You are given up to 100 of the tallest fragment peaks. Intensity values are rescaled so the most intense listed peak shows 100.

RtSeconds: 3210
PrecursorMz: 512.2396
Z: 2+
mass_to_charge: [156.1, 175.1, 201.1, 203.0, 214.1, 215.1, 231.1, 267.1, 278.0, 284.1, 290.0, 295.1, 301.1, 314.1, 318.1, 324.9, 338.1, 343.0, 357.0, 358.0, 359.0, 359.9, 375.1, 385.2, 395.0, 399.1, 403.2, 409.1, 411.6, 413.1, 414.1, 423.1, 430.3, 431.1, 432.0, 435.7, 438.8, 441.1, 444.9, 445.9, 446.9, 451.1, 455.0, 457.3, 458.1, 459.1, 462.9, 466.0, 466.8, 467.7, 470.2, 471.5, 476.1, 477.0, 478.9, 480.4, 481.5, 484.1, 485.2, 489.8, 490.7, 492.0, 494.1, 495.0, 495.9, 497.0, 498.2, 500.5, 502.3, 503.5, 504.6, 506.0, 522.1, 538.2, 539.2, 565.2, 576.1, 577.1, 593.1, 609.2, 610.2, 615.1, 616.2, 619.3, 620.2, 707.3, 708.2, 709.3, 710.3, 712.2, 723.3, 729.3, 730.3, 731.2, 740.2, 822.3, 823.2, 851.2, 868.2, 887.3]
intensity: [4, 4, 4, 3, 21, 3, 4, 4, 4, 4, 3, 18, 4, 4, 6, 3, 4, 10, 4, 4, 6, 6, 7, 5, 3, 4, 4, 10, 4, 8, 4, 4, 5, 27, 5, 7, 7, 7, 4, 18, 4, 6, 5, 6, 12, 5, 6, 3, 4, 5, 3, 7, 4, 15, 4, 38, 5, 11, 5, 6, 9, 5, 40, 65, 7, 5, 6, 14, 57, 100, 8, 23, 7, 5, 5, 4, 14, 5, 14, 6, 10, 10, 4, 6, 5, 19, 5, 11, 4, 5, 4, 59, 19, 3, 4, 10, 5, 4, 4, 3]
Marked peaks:
156.1 y_1
284.1 y_2
295.1 b_2
409.1 b_3
413.1 y_3-H2O
431.1 y_3
432.0 y_3 isotope
484.1 y_4-H2O
502.3 y_4
503.5 parent-H2O^2+
522.1 b_4
576.1 b_5-NH3
577.1 b_5-NH3 isotope
593.1 b_5
615.1 y_5
616.2 y_5 isotope
723.3 b_6-NH3
729.3 y_6
730.3 y_6 isotope
740.2 b_6
Peptide: FM(+15.99)NLAFQH 99%
Chemical formula: C47H66N12O12S
Precursor mass error: +0.3 ppm
Explained intensity: 38%
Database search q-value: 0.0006
Protein match: Uncharacterized protein YecA (yecA, P0AD05)
Measured neutral mass: 1022.465 Da

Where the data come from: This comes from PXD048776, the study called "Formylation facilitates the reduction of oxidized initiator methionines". The biological source of the sample is Escherichia coli. Recorded for this sample: method: C18 nanoLC, Orbitrap Fusion Lumos, positive mode, DDA CID. The proteins underwent trypsin digestion. For these spectra the fragmentation method was CID. Fragment masses are of low resolution, good to about 0.5 m/z.